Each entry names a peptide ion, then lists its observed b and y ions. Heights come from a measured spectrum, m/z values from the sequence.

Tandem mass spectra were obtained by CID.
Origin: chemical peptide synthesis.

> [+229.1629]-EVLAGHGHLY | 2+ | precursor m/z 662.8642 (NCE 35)
359.213 30 b1
418.745 40 b6(2+)
432.224 50 y3
447.256 50 b7(2+)
458.281 40 b2
489.246 60 y4
515.785 869 b8(2+)
571.365 120 b3
572.327 999 b9(2+)
626.305 40 y5
642.402 90 b4
683.326 30 y6
699.424 60 b5
754.363 20 y7
836.483 130 b6
867.447 30 y8
893.504 150 b7
966.516 10 y9

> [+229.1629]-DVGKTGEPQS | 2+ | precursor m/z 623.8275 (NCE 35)
234.108 20 y2
331.161 400 y3
345.197 130 b1
444.266 60 b2
458.750 30 b7(2+)
460.204 20 y4
501.287 110 b3
507.277 70 b8(2+)
517.225 50 y5
571.306 529 b9(2+)
618.273 30 y6
629.382 60 b4
730.430 40 b5
746.368 20 y7
787.451 40 b6
803.389 40 y8
902.458 50 y9
916.494 999 b7
1013.547 10 b8

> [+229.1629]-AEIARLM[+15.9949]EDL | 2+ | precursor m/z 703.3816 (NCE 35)
301.207 42 b1
385.740 53 b5(2+)
430.250 147 b2
442.282 32 b6(2+)
515.799 53 b7(2+)
523.207 11 y4
543.334 63 b3
553.282 11 y9(2+)
580.321 200 b8(2+)
614.371 368 b4
636.291 105 y5
637.834 999 b9(2+)
770.472 32 b5
792.392 21 y6
863.429 32 y7
883.556 11 b6
976.513 95 y8
1105.556 42 y9

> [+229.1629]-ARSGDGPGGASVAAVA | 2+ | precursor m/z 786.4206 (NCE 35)
492.757 10 b9(2+)
528.275 30 b10(2+)
571.791 130 b11(2+)
621.325 210 b12(2+)
656.844 639 b13(2+)
692.363 999 b14(2+)
716.389 420 b5
741.897 599 b15(2+)
773.410 10 b6
856.452 120 y11
927.485 10 b8
1055.543 30 b10
1142.575 20 b11
1241.644 30 b12
1312.681 20 b13
1383.718 40 b14

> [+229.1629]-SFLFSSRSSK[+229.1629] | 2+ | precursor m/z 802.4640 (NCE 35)
317.202 180 b1
376.276 919 y1
397.240 20 y5(2+)
440.756 10 y6(2+)
463.308 180 y2
464.271 579 b2
514.290 70 y7(2+)
527.798 80 b7(2+)
550.340 370 y3
570.832 60 y8(2+)
571.314 100 b8(2+)
577.355 509 b3
614.830 120 b9(2+)
644.367 140 y9(2+)
706.441 130 y4
724.423 999 b4
811.455 60 b5
880.505 360 y6
898.487 60 b6
1027.573 589 y7
1054.588 220 b7
1140.657 370 y8
1141.620 460 b8
1228.652 220 b9
1287.726 250 y9